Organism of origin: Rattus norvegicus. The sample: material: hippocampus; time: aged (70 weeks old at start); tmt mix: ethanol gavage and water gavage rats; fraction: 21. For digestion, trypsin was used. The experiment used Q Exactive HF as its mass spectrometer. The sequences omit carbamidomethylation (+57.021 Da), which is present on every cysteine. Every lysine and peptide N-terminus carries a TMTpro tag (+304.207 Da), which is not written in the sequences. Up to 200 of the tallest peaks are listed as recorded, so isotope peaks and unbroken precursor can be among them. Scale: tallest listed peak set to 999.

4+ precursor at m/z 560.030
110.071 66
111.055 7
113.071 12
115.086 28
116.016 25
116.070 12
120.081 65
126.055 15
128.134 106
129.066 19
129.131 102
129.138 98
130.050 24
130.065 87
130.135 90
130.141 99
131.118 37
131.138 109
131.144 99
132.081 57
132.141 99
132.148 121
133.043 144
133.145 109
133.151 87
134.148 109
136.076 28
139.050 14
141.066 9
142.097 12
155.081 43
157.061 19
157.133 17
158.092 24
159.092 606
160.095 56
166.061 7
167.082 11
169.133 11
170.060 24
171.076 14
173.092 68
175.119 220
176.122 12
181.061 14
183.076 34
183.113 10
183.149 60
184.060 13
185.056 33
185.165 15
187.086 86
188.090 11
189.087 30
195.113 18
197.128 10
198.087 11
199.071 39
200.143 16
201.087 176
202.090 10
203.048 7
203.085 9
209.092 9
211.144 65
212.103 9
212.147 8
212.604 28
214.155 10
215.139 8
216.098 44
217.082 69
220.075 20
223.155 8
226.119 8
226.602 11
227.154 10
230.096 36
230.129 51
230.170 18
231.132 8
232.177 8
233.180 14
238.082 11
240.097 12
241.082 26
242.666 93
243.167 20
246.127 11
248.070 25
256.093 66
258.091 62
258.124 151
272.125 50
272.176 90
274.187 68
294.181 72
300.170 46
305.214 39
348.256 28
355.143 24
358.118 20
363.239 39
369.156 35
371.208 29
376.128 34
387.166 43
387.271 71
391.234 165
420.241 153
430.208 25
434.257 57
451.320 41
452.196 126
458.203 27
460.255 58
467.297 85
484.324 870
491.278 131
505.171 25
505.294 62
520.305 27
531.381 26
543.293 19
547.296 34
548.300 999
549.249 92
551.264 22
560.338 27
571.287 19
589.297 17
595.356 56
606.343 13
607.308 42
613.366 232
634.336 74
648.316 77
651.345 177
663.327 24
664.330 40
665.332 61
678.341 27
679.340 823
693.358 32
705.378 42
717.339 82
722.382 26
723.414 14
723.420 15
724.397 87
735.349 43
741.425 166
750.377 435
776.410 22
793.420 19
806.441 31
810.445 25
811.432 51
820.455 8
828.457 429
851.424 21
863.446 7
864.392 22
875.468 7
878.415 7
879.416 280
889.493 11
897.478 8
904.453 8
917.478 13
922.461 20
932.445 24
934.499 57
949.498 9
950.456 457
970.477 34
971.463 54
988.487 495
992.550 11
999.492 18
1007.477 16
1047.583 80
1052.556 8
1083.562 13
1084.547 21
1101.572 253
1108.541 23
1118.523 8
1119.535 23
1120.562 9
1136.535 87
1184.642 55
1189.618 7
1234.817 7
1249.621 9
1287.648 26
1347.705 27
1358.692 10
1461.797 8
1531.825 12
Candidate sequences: {"DAGMAEAWLCSQEPLVR": "firm"}
Formula: C90[13C]7H154N24[15N]2O30S2 | Calculated mass: 2236.0941 Da | Share of listed intensity explained: 75% | Bond coverage: 16 of 16
Assignments: 175.12: y1, 274.19: y2, 387.27: y3, 484.32: y4, 242.67: y4++, 613.37: y5, 741.43: y6, 828.46: y7, 988.49: y8, 1101.57: y9, 1287.65: y10, 1358.69: y11, 420.24: b1, 491.28: b2, 548.30: b3, 679.34: b4, 750.38: b5, 879.42: b6, 950.46: b7, 1136.54: b8, 1249.62: b9, 158.09: y1-NH3, 467.30: y4-NH3, 595.36: y5-H2O, 723.41: y6-H2O, 724.40: y6-NH3, 810.45: y7-H2O, 811.43: y7-NH3, 970.48: y8-H2O, 971.46: y8-NH3, 1083.56: y9-H2O, 1084.55: y9-NH3, 932.45: b7-H2O, 1118.52: b8-H2O, 520.31: a3, 651.35: a4, 722.38: a5, 851.42: a6, 922.46: a7, 1108.54: a8, 129.07: int AG, 173.09: int AE-CO, 183.08: int AE-H2O, 183.15: int PL-CO, 198.09: int SQ-H2O, 201.09: int AE, 203.09: int MA, 211.14: int PL, 216.10: int SQ, 220.08: int CS-CO, 230.13: int AW-CO, 248.07: int CS, 258.12: int AW, 272.13: int AEA, 272.18: int WL-CO, 300.17: int WL, 358.12: int CSQ-H2O, 369.16: int EAW-H2O, 371.21: int AWL, 376.13: int CSQ, 387.17: int EAW, 458.20: int AEAW, 505.17: int CSQE, 133.04: imm. C(cam), 159.09: imm. W, 305.21: whole tag, 128.13: reporter ion, 129.13: reporter ion, 129.14: reporter ion, 130.14: reporter ion, 130.14: reporter ion, 131.14: reporter ion, 131.14: reporter ion, 132.14: reporter ion, 132.15: reporter ion, 133.15: reporter ion, 133.15: reporter ion, 134.15: reporter ion, 160.10: imm. W iso1, 176.12: y1 iso1, 202.09: int AE iso1, 212.15: int PL iso1, 231.13: int AW-CO iso1, 243.17: y4++ iso1